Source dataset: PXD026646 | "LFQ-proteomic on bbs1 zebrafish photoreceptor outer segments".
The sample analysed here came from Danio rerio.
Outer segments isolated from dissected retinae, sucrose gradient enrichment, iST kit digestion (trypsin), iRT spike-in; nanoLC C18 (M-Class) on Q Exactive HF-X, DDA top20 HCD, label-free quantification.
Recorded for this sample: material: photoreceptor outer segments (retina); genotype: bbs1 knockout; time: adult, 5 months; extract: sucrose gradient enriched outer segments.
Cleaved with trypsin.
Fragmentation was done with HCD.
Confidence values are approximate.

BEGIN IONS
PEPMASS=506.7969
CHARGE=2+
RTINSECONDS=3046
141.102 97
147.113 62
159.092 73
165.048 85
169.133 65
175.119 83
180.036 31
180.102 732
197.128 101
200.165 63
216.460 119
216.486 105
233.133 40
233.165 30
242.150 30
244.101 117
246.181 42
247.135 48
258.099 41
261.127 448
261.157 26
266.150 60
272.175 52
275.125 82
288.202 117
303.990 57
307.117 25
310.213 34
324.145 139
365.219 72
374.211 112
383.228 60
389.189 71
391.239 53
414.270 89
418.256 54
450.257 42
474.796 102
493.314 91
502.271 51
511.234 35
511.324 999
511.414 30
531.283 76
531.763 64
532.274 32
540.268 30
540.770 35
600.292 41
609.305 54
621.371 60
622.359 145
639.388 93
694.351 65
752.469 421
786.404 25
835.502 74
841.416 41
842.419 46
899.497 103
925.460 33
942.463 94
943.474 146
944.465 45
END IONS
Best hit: IM[Oxidation]LQPPAVK 0.99
Mods: oxidation on M2
Elemental formula: C46H81N11O12S
Theoretical neutral mass: 1011.5787 Da
Mass error: +0.6 ppm
Intensity explained: 49%
Cleavages seen: 7 of 8
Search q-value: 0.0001
Stretches of unproven order: P6-A7
Matched peaks: y1 147.113, y2 246.181, y4 414.270, y5 511.324, y6 639.388, y7 752.469, y8 899.497, y8^2+ 450.257, b2 261.127, b3 374.211, b4 502.271, y6-NH3 622.359, y8-CH4SO 835.502, y8-CH4SO^2+ 418.256, b2-CH4SO 197.128, b3-CH4SO 310.213, a2 233.133, precursor-CH4SO^2+ 474.796, internal-LQ 242.150, internal-PPA 266.150, internal-PPAV 365.219, internal-M[Oxidation]LQ 389.189